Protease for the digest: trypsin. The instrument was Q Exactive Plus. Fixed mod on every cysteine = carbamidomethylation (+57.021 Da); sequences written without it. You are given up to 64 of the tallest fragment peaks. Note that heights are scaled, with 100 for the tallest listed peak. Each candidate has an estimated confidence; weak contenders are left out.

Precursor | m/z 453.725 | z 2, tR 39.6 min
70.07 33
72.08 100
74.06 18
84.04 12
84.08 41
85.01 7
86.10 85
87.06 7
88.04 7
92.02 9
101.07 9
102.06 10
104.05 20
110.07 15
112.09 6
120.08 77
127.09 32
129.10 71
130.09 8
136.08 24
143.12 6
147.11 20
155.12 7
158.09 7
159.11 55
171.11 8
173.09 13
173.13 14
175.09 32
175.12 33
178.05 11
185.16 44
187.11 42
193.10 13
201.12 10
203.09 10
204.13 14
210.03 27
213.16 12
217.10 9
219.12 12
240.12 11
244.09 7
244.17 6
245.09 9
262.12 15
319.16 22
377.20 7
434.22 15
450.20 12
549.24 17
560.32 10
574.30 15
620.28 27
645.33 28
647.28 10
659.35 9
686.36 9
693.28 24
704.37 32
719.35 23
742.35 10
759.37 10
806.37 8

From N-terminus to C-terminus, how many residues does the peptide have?
8 amino acid residues.

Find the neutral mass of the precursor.
905.435 Da, from (m/z − 1.00728) × 2.

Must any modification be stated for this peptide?
No modification to report.

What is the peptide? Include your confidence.
FNAGENVR
Confidence: highly likely, 95%

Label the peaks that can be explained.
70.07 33 none
72.08 100 immonium V
74.06 18 none
84.04 12 immonium E-H2O
84.08 41 none
85.01 7 none
86.10 85 none
87.06 7 immonium N
88.04 7 none
92.02 9 none
101.07 9 none
102.06 10 immonium E
104.05 20 none
110.07 15 none
112.09 6 immonium R-NH3
120.08 77 immonium F
127.09 32 none
129.10 71 none
130.09 8 none
136.08 24 none
143.12 6 none
147.11 20 none
155.12 7 none
158.09 7 y1-NH3
159.11 55 none
171.11 8 none
173.09 13 none
173.13 14 none
175.09 32 none
175.12 33 y1
178.05 11 none
185.16 44 none
187.11 42 none
193.10 13 none
201.12 10 none
203.09 10 none
204.13 14 none
210.03 27 none
213.16 12 none
217.10 9 none
219.12 12 none
240.12 11 none
244.09 7 none
244.17 6 none
245.09 9 b2-NH3
262.12 15 b2
319.16 22 none
377.20 7 none
434.22 15 none
450.20 12 none
549.24 17 none
560.32 10 none
574.30 15 y5
620.28 27 none
645.33 28 y6
647.28 10 none
659.35 9 none
686.36 9 none
693.28 24 none
704.37 32 none
719.35 23 none
742.35 10 y7-NH3
759.37 10 y7
806.37 8 none